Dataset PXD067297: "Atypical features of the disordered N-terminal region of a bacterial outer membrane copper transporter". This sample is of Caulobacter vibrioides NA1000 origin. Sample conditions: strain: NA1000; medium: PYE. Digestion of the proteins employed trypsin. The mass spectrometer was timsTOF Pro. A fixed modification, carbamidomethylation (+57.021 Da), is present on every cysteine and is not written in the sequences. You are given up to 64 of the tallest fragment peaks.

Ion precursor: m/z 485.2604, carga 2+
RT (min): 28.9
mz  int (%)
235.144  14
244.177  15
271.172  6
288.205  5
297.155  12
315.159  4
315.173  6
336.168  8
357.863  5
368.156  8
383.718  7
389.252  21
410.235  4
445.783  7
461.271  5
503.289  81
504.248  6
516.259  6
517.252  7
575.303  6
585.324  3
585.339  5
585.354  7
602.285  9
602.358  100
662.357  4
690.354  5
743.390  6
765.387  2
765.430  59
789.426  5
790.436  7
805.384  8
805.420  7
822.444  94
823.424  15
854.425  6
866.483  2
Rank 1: FGYVNTLR
How sure: almost certain
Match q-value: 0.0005
From protein: Elongation factor G (fusA, B8H414)
Organism: Caulobacter vibrioides
Termini: one end was not made by the enzyme
Peak labels: 271.172 y2-17, 288.205 y2, 368.156 b3, 389.252 y3, 503.289 y4, 585.339 y5-17, 602.358 y5, 765.430 y6, 805.420 y7-17, 822.444 y7